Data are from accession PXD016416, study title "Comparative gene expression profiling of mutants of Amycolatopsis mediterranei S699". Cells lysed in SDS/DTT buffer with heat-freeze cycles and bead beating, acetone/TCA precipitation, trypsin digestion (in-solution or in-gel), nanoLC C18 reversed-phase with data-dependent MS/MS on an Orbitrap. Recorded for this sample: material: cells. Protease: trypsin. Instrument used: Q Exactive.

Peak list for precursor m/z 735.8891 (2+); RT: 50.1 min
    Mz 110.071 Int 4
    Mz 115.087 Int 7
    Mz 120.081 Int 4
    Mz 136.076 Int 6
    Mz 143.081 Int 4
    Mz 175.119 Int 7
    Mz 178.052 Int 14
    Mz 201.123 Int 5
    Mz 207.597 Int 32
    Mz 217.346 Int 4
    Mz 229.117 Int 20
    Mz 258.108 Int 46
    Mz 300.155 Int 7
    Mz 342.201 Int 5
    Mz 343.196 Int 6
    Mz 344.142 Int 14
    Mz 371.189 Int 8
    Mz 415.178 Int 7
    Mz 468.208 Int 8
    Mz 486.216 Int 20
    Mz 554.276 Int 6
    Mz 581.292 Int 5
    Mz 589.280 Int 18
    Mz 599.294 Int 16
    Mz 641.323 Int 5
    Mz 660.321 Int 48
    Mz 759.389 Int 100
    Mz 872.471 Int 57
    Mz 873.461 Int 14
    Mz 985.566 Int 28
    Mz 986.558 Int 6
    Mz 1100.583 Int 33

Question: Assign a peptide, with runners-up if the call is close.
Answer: AADLDLIVANNWR (99%)

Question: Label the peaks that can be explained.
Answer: 175.119 is y1 | 589.280 is y4 | 660.321 is y5 | 759.389 is y6 | 872.471 is y7 | 1100.583 is y9 | 143.081 is b2 | 258.108 is b3 | 371.189 is b4 | 486.216 is b5 | 468.208 is b5-H2O | 581.292 is b6-H2O | 115.087 is a2 | 343.196 is a4 | 201.123 is int(DL-CO) | 229.117 is int(DL) | 300.155 is int(ADL) | 342.201 is int(LDL) | 344.142 is int(DLD) | 415.178 is int(ADLD)

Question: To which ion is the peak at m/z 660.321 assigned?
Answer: For m/z 660.321, the assignment is y5: the last 5 residues (ANNWR), charge 1+.

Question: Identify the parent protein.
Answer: Methionyl-tRNA formyltransferase (RAM_25660, A0A9R0NZR5), residues 75 to 87.